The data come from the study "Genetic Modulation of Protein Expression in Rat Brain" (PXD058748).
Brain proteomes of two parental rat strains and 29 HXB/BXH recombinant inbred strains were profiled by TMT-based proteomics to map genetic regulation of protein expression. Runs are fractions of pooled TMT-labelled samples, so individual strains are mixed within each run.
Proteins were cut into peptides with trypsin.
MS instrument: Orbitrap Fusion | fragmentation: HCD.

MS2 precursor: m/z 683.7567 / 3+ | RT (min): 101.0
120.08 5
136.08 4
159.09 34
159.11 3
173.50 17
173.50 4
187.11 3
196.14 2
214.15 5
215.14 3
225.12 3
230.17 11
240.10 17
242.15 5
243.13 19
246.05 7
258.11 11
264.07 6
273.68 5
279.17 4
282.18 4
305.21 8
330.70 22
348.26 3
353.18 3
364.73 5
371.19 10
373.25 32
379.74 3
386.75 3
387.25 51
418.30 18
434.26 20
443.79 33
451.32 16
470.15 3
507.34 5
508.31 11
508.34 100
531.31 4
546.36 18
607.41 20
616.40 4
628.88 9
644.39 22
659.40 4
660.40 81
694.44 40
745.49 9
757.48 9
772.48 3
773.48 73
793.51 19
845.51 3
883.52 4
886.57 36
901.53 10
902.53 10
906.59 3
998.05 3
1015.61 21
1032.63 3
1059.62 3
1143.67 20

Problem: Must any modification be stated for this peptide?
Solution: Yes, this peptide has a TMTpro tag on the N-terminus and a TMTpro tag on K13.

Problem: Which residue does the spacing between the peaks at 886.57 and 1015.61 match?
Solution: The step is 129.04; glutamate (E) has residue mass 129.04 and matches it.

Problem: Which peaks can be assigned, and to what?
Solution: 451.32 = y1 +K[TMTpro]; 508.34 = y2 +G; 607.41 = y3 +V; 694.44 = y4 +S; 793.51 = y5 +V; 906.59 = y6 +I; 418.30 = b1 +[TMTpro]-L; 546.36 = b2 +Q; 660.40 = b3 +N; 773.48 = b4 +I; 886.57 = b5 +L; 1015.61 = b6 +E; 1143.67 = b7 +Q; 745.49 = a4; 159.11 = int(VS-28); 187.11 = int(VS); 214.15 = int(QI-28); 215.14 = int(LE-28); 225.12 = int(LE-18); 240.10 = int(EQ-18); 242.15 = int(QI); 243.13 = int(LE); 258.11 = int(EQ); 353.18 = int(LEQ-18); 371.19 = int(LEQ); 305.21 = intact tag

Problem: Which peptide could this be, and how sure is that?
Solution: [TMTpro]-LQNILEQIVSVGK[TMTpro]
Assignment confidence: secure
Could also be: nothing close

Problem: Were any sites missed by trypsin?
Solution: None were missed.